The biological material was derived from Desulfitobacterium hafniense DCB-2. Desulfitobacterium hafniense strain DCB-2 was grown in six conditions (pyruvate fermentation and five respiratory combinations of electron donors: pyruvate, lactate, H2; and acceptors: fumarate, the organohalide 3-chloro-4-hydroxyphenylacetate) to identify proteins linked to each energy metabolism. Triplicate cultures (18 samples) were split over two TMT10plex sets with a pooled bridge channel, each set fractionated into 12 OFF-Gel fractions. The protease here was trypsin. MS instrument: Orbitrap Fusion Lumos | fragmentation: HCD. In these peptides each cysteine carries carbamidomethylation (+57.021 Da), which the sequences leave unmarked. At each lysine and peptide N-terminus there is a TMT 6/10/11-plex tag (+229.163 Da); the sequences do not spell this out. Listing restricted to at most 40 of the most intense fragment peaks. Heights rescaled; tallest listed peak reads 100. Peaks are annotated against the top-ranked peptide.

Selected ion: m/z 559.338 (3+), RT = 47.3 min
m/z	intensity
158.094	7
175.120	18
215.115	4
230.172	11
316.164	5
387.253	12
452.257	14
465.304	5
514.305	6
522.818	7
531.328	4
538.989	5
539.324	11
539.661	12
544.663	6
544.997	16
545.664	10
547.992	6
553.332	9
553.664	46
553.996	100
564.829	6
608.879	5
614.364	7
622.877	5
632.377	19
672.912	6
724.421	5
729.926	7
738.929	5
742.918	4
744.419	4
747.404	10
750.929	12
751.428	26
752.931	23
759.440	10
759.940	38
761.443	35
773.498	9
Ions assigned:
y1: 175.120
y5: 531.328
y6: 632.377
y7: 747.404
y8 2+: 452.257
b3: 773.498
b3 2+: 387.253
b4 2+: 465.304
b5 2+: 522.818
b7 2+: 622.877
y1-NH3: 158.094
y2-NH3: 215.115
y3-NH3: 316.164
y5-NH3: 514.305
y6-H2O: 614.364
b6-NH3 2+: 564.829
precursor-H2O 3+: 553.332
precursor-NH3 3+: 553.664
whole tag: 230.172
Proposed sequence: AKDRDTVVTGR, high
Molecular formula: C65[13C]8H128N20[15N]2O22
Calculated mass: 1674.9783 Da
Explained intensity: 37%
Bond coverage: 6 of 10
Species: Desulfitobacterium hafniense